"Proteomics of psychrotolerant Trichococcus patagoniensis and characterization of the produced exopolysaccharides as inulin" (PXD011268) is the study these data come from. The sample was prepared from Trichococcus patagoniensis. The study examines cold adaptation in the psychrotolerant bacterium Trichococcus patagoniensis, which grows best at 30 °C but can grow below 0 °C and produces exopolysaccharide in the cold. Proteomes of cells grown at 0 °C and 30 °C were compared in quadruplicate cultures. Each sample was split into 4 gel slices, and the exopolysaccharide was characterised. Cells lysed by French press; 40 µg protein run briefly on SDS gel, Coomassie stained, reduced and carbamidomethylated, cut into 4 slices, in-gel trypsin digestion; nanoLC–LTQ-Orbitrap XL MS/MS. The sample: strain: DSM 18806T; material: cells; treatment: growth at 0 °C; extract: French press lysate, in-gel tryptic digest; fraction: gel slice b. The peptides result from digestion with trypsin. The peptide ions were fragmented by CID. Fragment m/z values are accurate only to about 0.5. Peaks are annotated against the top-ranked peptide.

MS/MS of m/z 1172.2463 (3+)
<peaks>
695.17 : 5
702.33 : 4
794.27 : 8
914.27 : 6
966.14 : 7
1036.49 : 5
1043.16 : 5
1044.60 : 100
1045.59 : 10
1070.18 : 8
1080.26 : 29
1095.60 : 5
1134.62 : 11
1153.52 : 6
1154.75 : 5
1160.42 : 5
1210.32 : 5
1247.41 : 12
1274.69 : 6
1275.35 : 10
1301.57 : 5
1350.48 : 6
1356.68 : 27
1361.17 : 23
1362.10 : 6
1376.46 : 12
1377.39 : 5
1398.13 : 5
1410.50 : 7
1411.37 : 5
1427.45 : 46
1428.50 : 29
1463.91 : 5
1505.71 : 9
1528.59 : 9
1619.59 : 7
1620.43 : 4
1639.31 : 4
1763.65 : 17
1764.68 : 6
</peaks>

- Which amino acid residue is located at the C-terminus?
  K (lysine).

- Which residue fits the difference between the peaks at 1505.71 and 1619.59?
  They sit 113.88 apart, and that matches asparagine (N) (residue mass 114.04).

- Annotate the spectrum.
  702.33: y6
914.27: y8 +VI
1247.41: y11 +GFE
1376.46: y12 +E
1505.71: y13 +E
1619.59: y14 +N
1763.65: y16 +GS
1044.60: y19^2+ +PNL
1080.26: y20^2+ +A
1153.52: y21^2+ +F
1210.32: y23^2+ +GG
1275.35: y24^2+ +E
1361.17: y26^2+ +GD
695.17: b7
794.27: b8 +V
966.14: b10 +GD
1356.68: b14
1427.45: b15 +A
1134.62: b23^2+
1350.48: b27^2+
1528.59: b30^2+ +IIE
1398.13: b28-18^2+
1377.39: y12 13C
1428.50: b15 13C
1620.43: y14 13C
1764.68: y16 13C

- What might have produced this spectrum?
  SKGYSTAVGDEGGFAPNLGSNEEGFEVIIEAIEK
Reliability: 99%